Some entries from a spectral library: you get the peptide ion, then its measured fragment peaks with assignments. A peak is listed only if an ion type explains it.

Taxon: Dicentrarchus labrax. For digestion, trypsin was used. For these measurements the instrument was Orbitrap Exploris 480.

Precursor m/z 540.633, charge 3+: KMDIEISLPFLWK
120.081 16 = immonium F
129.102 30 = y1-H2O
130.086 10 = y1-NH3
147.113 20 = y1
159.092 11 = immonium W
173.128 17 = int IS-CO
183.113 8 = int IS-H2O
201.123 11 = int IS
215.140 3 = int IE-CO
217.134 19 = int PF-CO
229.118 4 = int DI
243.134 4 = int IE
245.129 37 = int PF
272.174 5 = int LW-CO
300.170 6 = int LW
315.179 4 = y2-H2O
316.165 4 = y2-NH3
333.192 40 = y2
345.703 43 = y5++
357.161 5 = b3-H2O
358.160 5 = int DIE
358.211 32 = int LPF
360.157 3 = int MDI
375.169 6 = b3
400.203 6 = b7-H2O++
409.212 5 = b7++
446.276 20 = y3
544.294 8 = int PFLW
589.302 4 = a5
593.346 20 = y4
599.286 7 = b5-H2O
617.296 45 = b5
690.398 100 = y5
702.384 5 = a6
730.378 19 = b6
799.402 27 = b7-H2O
803.482 8 = y6
817.412 26 = b7
890.510 16 = y7
930.493 6 = b8
P(correct): 0.99

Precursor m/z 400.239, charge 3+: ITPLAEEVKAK
129.102 46 = y1-H2O
130.086 14 = y1-NH3
147.113 31 = y1
187.144 93 = a2
215.139 41 = b2
218.150 14 = y2
223.160 9 = y4++
328.863 46 = y9+++
346.244 15 = y3
444.264 16 = y8++
445.314 11 = y4
492.791 47 = y9++
574.359 14 = y5
703.400 31 = y6
774.436 100 = y7
887.514 39 = y8
P(correct): 0.99

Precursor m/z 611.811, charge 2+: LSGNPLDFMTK
120.081 3 = immonium F
127.050 5 = int SG-H2O
129.102 5 = y1-H2O
130.087 4 = y1-NH3
144.077 3 = int GN-CO
145.061 4 = int SG
147.113 8 = y1
172.072 6 = int GN
173.128 40 = a2
183.113 13 = b2-H2O
183.149 6 = int PL-CO
201.123 34 = b2
211.145 3 = int PL
230.150 2 = a3
240.134 16 = b3-H2O
248.160 14 = y2
258.145 3 = b3
259.103 13 = int SGN
326.171 17 = int PLD
344.194 6 = a4
355.164 2 = b4-NH3
372.189 13 = b4
379.200 10 = y3
394.142 2 = int DFM
426.220 35 = y7++
452.215 5 = b5-NH3
473.240 9 = int PLDF
526.270 23 = y4
546.752 2 = y10-NH3++
547.255 2 = y10-NH3++ M+1
604.280 7 = int PLDFM
623.287 2 = y5-H2O
641.296 21 = y5
705.329 3 = int PLDFMT
754.380 14 = y6
833.420 6 = y7-H2O
851.433 100 = y7
965.477 8 = y8
1022.496 34 = y9
1091.521 4 = y10-H2O
1109.527 34 = y10
P(correct): 0.99